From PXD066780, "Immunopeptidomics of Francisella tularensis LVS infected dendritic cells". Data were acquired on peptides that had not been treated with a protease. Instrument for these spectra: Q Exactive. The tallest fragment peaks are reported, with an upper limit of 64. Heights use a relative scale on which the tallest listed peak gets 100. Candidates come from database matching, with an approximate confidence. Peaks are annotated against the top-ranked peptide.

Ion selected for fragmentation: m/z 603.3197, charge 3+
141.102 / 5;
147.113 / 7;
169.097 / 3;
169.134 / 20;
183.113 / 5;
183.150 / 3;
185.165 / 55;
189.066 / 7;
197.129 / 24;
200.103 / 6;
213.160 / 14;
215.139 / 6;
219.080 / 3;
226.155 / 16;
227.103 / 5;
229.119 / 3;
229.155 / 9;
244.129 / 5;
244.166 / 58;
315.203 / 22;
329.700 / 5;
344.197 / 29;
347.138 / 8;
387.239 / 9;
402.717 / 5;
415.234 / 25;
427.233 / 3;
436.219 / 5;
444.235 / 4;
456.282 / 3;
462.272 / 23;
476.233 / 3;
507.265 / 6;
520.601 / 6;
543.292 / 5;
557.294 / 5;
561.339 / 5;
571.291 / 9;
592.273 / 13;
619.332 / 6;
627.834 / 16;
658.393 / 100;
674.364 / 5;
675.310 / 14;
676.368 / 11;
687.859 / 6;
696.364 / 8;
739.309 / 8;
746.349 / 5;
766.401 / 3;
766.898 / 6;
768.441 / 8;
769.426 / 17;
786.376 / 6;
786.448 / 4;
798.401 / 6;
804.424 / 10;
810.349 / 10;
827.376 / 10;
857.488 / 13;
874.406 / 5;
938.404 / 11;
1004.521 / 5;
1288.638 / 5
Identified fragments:
- 141.102: int. AP-CO
- 147.113: y1
- 169.097: int. AP
- 169.134: int. PV-CO
- 185.165: a2
- 197.129: int. PV
- 200.103: int. AQ
- 213.160: b2
- 219.080: int. M[+15.9949]A
- 226.155: y2-H2O
- 244.129: int. KD
- 244.166: y2
- 315.203: y3
- 329.700: y6^2
- 344.197: int. PVF
- 347.138: int. QM[+15.9949]A
- 402.717: b7^2
- 415.234: int. PVFA
- 456.282: b4
- 462.272: y4
- 476.233: b8^2
- 561.339: y5
- 658.393: y6
- 676.368: b6
- 766.401: y14-CH4SO^2
- 769.426: y7-NH3
- 786.448: y7
- 798.401: y14^2
- 804.424: b7
- 857.488: y8
- 1004.521: y9
Sequence: LVKDGYQM[+15.9949]AQPVFAPK (confidence 0.99)
Calculated mass: 1806.9338 Da; Precursor mass error: +1.9 ppm; From protein: Macrophage colony-stimulating factor 1 receptor (Csf1r, P09581); Species: Mus musculus; Observed mass: 1806.937 Da; Order taken from the database: L1-V2, K3-D4, G5-Y6